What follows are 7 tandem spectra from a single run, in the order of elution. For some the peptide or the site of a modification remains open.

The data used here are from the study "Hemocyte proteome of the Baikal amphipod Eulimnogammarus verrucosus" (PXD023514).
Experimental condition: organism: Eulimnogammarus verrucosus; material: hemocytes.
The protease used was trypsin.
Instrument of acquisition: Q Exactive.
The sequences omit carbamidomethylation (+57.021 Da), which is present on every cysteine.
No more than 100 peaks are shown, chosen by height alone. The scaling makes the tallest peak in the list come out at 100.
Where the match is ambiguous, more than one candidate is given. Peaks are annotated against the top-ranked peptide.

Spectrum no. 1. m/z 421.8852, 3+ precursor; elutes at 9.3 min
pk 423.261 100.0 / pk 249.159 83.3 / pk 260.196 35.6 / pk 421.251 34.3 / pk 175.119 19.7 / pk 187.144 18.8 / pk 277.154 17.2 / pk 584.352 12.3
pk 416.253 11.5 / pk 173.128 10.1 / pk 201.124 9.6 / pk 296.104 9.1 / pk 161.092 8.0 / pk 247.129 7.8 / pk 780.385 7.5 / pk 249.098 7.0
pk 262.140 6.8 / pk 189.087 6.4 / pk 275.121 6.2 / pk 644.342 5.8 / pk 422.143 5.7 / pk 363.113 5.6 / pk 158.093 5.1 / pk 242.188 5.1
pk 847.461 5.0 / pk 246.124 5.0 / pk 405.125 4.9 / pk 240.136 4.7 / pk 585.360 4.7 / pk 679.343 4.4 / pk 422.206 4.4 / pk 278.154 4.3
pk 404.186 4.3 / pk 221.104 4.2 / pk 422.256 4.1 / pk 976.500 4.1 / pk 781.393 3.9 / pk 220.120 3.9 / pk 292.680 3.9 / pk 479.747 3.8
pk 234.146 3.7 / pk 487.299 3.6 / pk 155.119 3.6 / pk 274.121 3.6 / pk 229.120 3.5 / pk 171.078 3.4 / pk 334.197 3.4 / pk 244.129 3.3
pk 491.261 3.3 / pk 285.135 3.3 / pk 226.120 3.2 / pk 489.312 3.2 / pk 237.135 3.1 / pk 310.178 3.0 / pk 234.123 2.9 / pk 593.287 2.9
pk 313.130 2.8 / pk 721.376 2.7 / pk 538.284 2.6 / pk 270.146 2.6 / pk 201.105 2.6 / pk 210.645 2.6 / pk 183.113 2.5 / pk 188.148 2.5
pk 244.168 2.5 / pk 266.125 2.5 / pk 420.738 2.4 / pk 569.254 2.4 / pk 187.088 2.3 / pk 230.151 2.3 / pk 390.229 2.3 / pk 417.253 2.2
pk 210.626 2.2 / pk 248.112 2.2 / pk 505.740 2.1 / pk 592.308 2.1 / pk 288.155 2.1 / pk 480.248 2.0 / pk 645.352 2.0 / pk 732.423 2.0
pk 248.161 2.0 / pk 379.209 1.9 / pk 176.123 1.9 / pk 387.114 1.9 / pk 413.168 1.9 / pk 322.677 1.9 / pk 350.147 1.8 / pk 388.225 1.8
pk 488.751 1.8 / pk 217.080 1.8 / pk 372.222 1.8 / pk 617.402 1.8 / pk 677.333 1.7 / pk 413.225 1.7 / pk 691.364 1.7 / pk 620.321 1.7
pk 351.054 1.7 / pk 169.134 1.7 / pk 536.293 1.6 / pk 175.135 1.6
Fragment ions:
ion	m/z
y2 +DK	262.14
y3 +K	390.23
y4 +V	489.31
y5 +K	617.40
y6 +D	732.42
y7 +D	847.46
y8 +E	976.50
y8^2	488.75
y9^2 +V	538.28
b2 +ST	189.09
b3 +V	288.16
y2-H2O	244.13
y3-H2O	372.22
y8-H2O^2	479.75
b2-H2O	171.08
b3-H2O	270.15
a2	161.09
y8-H2O^2 M+1	480.25
Possible peptides: {"STVEDDKVKDK": "highly likely, 90%"}
Mods: none
Mass error: -1.3 ppm

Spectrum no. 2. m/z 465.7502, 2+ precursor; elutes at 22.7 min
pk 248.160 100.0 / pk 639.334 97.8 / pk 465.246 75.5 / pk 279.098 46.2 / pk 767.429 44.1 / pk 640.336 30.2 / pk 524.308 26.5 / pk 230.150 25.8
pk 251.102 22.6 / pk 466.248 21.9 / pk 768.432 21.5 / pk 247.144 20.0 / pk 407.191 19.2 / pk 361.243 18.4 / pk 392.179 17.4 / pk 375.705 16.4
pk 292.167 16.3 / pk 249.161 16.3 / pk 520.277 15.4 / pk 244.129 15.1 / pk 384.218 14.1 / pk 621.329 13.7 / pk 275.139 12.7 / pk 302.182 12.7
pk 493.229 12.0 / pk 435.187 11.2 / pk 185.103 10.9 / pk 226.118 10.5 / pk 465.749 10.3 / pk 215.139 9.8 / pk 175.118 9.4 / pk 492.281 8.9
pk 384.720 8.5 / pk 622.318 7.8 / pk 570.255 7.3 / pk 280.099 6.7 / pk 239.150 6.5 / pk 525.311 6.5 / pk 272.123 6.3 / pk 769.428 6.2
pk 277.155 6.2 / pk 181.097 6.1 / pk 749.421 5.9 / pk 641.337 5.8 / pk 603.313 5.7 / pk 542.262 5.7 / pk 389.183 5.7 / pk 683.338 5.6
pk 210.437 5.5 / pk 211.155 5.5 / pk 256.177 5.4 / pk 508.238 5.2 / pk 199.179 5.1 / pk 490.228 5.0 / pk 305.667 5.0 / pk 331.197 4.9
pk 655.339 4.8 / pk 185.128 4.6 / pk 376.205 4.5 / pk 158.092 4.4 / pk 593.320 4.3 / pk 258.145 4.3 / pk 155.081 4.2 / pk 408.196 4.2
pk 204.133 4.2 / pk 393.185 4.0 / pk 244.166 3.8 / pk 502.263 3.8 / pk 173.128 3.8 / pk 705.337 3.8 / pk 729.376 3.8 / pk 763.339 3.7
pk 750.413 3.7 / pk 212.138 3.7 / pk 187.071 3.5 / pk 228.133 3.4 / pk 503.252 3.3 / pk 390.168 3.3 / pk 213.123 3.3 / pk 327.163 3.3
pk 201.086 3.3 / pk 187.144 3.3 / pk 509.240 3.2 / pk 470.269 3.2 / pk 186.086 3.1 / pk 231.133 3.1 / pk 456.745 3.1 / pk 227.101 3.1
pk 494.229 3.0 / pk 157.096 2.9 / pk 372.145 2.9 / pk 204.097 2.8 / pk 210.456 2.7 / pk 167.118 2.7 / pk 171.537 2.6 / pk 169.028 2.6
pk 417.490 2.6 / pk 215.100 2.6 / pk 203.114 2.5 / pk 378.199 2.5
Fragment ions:
ion	m/z
y2 +TK	248.16
y3 +I	361.24
y4 +Y	524.31
y5 +D	639.33
y6 +K	767.43
y6^2	384.22
b2 +YK	292.17
b3 +D	407.19
b4 +Y	570.26
b5 +I	683.34
y2-H2O	230.15
y2-NH3	231.13
y5-H2O	621.33
y6-H2O	749.42
y6-NH3^2	375.71
b2-NH3	275.14
b3-H2O	389.18
b3-NH3	390.17
a4	542.26
a5	655.34
precursor-H2O^2	456.75
precursor^2	465.75
int. IT-CO	187.14
int. IT	215.14
int. KD	244.13
int. YI-CO	249.16
int. DY-CO	251.10
int. YI	277.16
int. DY	279.10
int. YIT	378.20
int. DYI	392.18
int. DYIT	493.23
int. KDYI	520.28
int. DY M+1	280.10
y6-NH3^2 M+1	376.21
y6^2 M+1	384.72
int. DYI M+1	393.19
b3 M+1	408.20
int. DYIT M+1	494.23
y4 M+1	525.31
y5 M+1	640.34
y5 M+2	641.34
y6 M+1	768.43
y6 M+2	769.43
Possible peptides: {"YKDYITK": "more likely than not, 75%"}

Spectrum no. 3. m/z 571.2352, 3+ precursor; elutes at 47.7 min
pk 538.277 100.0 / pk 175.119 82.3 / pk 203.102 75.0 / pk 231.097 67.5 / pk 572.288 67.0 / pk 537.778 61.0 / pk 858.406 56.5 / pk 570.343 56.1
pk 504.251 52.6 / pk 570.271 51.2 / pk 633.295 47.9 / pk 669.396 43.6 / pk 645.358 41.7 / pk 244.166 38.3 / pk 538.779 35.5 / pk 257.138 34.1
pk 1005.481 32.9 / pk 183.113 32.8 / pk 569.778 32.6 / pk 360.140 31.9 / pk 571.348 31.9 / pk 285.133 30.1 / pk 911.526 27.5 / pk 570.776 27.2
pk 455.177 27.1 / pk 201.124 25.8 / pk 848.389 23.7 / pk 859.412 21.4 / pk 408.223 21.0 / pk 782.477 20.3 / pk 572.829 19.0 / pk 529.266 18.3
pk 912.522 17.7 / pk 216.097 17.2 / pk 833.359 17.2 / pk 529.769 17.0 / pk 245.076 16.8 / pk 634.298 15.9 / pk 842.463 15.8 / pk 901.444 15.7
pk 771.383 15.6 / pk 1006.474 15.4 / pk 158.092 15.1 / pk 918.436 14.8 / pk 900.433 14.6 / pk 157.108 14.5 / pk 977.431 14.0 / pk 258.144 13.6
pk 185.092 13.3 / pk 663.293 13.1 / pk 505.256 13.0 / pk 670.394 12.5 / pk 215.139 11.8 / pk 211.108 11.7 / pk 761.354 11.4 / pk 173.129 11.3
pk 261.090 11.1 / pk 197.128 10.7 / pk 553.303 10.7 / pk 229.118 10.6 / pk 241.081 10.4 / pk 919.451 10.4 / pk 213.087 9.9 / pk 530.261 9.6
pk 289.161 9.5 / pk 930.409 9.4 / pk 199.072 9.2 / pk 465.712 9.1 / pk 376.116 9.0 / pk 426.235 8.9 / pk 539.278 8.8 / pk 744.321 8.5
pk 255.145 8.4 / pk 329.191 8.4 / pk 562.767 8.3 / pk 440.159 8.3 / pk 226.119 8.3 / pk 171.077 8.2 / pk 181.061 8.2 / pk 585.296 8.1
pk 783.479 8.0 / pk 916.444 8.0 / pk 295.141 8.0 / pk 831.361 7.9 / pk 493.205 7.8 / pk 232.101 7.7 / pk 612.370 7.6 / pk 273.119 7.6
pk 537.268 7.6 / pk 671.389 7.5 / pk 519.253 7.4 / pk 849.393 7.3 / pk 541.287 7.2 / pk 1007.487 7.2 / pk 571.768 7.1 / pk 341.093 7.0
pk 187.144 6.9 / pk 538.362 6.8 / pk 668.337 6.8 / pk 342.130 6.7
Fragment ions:
ion	m/z
y1 +R	175.12
y2 +N	289.16
y4 +SQ	504.25
y5 +E	633.30
y6 +Q	761.35
b2 +EV	229.12
y1-H2O	157.11
y1-NH3	158.09
y6-NH3	744.32
b2-H2O	211.11
b4-H2O	455.18
a2	201.12
y4 M+1	505.26
y5 M+1	634.30
Possible peptides: {"EVEDMM[+15.9949]EAQESQNR": "more likely than not, 70%", "EVEDM[+15.9949]MEAQESQNR": "less likely, 30%"}
The peaks do not settle the modification site.

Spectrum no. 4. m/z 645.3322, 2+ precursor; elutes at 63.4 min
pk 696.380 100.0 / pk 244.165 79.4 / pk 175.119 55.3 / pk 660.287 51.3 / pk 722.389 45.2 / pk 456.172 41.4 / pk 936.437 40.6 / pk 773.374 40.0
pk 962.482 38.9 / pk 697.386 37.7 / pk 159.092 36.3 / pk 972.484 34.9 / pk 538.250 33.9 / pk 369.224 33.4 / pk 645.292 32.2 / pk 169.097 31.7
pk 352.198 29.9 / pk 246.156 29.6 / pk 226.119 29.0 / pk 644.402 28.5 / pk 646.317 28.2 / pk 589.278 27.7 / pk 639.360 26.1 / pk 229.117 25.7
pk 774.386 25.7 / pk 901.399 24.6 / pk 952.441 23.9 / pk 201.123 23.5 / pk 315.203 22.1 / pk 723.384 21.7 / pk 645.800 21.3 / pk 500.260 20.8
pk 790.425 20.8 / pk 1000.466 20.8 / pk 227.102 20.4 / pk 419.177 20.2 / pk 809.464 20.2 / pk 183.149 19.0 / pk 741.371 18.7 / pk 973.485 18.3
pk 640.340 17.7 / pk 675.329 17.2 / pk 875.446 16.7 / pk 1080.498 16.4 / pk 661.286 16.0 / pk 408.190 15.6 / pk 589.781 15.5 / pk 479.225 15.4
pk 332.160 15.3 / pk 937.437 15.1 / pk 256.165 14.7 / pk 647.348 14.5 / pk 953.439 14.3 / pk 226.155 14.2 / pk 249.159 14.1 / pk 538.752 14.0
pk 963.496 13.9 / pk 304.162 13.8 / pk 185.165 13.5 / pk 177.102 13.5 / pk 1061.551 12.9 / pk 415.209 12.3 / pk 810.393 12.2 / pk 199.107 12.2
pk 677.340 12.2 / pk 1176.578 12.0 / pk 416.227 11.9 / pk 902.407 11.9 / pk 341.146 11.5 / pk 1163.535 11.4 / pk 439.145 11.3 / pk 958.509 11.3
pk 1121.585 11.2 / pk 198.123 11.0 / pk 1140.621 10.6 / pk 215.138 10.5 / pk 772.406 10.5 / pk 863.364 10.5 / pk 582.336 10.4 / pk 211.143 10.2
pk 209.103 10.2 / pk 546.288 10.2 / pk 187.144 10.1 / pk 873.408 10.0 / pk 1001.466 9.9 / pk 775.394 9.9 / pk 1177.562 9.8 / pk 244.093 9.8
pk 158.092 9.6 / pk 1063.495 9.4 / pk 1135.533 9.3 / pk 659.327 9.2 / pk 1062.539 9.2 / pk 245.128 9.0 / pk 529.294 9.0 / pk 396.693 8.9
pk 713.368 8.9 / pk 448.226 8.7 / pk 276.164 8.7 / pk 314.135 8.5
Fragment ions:
ion	m/z
y1 +R	175.12
y2 +E	304.16
y4 +IE	546.29
y5 +E	675.33
y7 +TV	875.45
y8 +S	962.48
y9 +V	1061.55
y10 +D	1176.58
b2 +ID	229.12
y1-NH3	158.09
a2	201.12
Possible peptides: {"IDVSTVEIEER": "highly likely, 90%"}
Mods: none
Mass error: -0.9 ppm

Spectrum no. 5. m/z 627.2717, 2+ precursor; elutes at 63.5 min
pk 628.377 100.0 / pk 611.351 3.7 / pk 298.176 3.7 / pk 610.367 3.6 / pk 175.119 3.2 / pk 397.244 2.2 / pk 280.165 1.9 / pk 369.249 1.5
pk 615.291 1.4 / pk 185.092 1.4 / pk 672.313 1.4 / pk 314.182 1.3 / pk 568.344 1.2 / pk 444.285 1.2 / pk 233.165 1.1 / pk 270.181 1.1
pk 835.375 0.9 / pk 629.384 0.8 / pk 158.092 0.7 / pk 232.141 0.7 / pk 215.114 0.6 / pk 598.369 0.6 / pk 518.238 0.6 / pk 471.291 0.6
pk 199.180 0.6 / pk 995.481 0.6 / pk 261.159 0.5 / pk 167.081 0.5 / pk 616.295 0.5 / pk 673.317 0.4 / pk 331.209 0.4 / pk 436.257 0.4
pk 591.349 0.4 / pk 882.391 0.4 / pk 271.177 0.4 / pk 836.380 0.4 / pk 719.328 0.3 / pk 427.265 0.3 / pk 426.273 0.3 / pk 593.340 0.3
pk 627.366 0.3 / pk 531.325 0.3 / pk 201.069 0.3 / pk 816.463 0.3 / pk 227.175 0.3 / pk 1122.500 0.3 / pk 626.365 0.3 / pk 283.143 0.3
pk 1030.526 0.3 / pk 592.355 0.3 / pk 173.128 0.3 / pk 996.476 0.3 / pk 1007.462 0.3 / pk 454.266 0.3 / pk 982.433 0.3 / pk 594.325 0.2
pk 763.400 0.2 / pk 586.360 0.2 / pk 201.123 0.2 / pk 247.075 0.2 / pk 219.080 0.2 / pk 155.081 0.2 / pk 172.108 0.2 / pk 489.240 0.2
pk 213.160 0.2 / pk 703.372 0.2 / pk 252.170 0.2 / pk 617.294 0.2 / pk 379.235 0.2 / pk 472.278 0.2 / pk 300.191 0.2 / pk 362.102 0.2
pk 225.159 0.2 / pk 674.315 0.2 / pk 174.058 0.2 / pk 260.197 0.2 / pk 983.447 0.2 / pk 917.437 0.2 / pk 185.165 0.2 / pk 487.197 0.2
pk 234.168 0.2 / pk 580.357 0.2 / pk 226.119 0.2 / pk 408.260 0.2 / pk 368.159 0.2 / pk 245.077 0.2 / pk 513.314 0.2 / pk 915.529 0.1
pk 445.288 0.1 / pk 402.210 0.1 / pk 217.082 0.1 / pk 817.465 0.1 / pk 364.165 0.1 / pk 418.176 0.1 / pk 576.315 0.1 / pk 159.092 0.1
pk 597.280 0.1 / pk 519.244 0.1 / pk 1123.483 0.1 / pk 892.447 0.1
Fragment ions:
ion	m/z
y2 +LK	260.20
y4 +PS	444.29
y5 +F	591.35
y7 +GD	763.40
y8 +E	892.45
y9 +D	1007.46
y10 +D	1122.50
b2 +MD	247.08
b3 +D	362.10
y4-H2O	426.27
a2	219.08
y4 M+1	445.29
y5 M+1	592.36
Possible peptides: {"MDDEGDFPSLK": "highly likely, 90%"}
Mods: none
Mass error: +0.5 ppm

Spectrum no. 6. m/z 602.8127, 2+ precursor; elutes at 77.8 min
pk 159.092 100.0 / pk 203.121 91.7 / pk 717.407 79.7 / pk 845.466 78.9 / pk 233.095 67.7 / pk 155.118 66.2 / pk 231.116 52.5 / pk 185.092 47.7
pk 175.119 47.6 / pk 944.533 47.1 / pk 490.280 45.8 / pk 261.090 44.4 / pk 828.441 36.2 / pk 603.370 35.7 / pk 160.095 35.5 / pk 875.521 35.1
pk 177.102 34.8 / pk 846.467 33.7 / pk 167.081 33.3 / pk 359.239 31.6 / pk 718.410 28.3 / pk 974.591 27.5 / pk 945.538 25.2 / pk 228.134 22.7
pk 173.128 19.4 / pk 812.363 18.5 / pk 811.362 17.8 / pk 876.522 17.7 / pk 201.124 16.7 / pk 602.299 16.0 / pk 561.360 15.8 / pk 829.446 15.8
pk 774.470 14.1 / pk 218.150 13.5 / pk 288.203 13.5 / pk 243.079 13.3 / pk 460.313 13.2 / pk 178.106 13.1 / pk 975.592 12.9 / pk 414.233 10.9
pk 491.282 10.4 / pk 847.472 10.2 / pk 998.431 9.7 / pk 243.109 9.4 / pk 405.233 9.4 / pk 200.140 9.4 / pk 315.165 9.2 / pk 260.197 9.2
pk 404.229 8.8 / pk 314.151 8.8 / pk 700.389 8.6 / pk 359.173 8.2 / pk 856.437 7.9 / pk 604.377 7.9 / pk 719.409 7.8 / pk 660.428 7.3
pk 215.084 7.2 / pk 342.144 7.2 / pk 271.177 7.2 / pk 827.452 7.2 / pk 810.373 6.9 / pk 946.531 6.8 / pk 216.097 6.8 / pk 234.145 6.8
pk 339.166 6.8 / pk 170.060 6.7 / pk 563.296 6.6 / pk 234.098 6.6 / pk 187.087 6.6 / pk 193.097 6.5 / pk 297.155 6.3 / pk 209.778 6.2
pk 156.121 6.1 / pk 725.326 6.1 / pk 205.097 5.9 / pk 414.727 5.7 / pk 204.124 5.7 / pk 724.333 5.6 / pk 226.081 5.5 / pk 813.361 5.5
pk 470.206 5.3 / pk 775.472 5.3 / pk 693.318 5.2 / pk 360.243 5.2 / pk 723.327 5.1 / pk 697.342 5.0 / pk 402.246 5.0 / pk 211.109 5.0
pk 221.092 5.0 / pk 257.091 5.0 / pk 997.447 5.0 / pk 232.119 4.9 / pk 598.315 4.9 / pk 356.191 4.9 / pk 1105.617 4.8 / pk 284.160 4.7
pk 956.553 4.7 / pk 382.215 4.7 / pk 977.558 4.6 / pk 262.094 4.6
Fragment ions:
ion	m/z
y1 +R	175.12
y2 +L	288.20
y3 +A	359.24
y4 +M	490.28
y6 +NL	717.41
y7 +Q	845.47
y8 +V	944.53
b2 +EM	261.09
y2-NH3	271.18
y7-NH3	828.44
y7-NH3^2	414.73
b2-H2O	243.08
b3-H2O	342.14
b4-H2O	470.21
a2	233.10
int. QNL	356.19
int. MVQ	359.17
a2 M+1	234.10
b2 M+1	262.09
y3 M+1	360.24
y4 M+1	491.28
y6 M+1	718.41
y6 M+2	719.41
y7-NH3 M+1	829.45
y7 M+1	846.47
y7 M+2	847.47
y8 M+1	945.54
Possible peptides: {"EMVQNLMALR": "almost certain, 99%"}
Mods: none
Mass error: +0.4 ppm

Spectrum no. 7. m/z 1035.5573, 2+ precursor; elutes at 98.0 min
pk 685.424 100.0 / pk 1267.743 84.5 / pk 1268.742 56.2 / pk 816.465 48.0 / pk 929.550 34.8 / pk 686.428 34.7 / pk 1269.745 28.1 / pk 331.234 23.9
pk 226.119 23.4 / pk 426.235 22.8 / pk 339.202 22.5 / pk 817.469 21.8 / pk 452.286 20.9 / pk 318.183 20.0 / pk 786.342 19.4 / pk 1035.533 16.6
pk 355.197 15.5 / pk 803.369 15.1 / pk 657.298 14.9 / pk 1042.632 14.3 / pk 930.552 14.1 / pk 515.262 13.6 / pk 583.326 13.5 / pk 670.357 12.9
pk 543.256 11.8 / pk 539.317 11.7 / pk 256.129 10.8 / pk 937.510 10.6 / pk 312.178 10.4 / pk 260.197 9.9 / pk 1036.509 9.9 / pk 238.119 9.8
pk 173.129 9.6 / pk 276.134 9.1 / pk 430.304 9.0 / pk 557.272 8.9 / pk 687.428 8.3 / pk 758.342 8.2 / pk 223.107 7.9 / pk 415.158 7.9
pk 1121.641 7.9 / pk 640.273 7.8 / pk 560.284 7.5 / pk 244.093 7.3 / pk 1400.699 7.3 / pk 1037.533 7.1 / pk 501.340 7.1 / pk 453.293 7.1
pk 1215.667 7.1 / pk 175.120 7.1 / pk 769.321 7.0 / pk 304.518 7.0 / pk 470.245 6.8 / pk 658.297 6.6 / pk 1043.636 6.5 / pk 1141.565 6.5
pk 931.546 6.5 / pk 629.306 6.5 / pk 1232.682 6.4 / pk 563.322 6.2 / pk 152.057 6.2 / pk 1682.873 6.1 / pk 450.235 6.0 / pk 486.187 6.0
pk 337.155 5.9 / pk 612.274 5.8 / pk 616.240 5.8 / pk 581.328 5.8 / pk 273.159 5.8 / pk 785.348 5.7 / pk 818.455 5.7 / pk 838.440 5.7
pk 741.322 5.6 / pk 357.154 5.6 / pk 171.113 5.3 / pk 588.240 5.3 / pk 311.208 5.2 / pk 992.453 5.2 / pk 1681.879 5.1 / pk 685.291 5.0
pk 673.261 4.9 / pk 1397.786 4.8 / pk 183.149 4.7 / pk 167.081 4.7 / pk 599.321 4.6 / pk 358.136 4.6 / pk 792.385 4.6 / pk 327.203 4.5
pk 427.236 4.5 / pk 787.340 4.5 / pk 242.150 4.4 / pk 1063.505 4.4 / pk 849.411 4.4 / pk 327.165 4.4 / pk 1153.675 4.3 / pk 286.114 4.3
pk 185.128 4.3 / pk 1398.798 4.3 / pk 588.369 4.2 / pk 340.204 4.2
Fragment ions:
ion	m/z
y2 +IK	260.20
y3 +A	331.23
y4 +V	430.30
y5 +A	501.34
y6 +S	588.37
y7 +P	685.42
y8 +M	816.47
y9 +I	929.55
y10 +I	1042.63
y12 +PQ	1267.74
b2 +LG	171.11
b3 +F	318.18
b6 +AGN	560.28
b8 +NE	803.37
b11 +PQI	1141.57
y11-NH3	1153.68
b6-NH3	543.26
b7-NH3	657.30
b8-NH3	786.34
int. AI	185.13
int. PQ	226.12
int. PSA-H2O	238.12
int. QI	242.15
int. NE	244.09
int. PSA	256.13
int. GFA	276.13
int. GNN	286.11
int. PQI	339.20
int. PSAV	355.20
int. AGNN	357.15
int. NNE	358.14
int. GNNE	415.16
int. PSAVA	426.24
int. PQII	452.29
int. PSAVAI	539.32
int. PQIIM	583.33
int. PQI M+1	340.20
int. PSAVA M+1	427.24
int. PQII M+1	453.29
b7-NH3 M+1	658.30
y7 M+1	686.43
y7 M+2	687.43
b8-NH3 M+1	787.34
y8 M+1	817.47
y9 M+1	930.55
y10 M+1	1043.64
y12 M+1	1268.74
y12 M+2	1269.75
Possible peptides: {"LGFAGNNEPQIIMPSAVAIK": "almost certain, 99%"}
Mods: none
Mass error: +1.0 ppm